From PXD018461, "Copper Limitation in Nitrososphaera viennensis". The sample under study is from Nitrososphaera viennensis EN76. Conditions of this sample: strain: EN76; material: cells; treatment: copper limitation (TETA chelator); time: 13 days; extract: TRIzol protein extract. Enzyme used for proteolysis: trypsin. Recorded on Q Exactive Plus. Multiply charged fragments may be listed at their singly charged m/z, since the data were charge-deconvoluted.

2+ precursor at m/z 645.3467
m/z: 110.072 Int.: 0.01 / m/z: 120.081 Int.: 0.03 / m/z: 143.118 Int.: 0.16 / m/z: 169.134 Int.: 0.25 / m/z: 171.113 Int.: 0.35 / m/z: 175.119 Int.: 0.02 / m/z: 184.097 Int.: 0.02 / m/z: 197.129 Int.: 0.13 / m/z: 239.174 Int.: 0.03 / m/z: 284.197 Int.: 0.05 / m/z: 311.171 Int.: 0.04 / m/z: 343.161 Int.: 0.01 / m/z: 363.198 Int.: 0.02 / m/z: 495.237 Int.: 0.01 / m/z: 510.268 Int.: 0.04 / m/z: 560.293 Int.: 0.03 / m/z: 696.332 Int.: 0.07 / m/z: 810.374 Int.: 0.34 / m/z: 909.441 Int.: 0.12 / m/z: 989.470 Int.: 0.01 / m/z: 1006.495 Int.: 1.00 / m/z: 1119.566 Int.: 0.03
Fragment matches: F immonium 120.081; a2 143.118; int(PV-CO) 169.134; b2 171.113; y1 175.119; int(PV) 197.129; b3 284.197; int(PVN) 311.171; y3 363.198; y9-NH3++ 495.237; y4 510.268; y10++ 560.293; y6 696.332; y7 810.374; y8 909.441; y9-NH3 989.470; y9 1006.495
Best match: AVIPVNGEFSTR 0.99
Mods: none
Elemental formula: C57H92N16O18
Mass error: +1.0 ppm
Organism: Nitrososphaera viennensis
Order taken from the database: A1-V2, G7-E8, S10-T11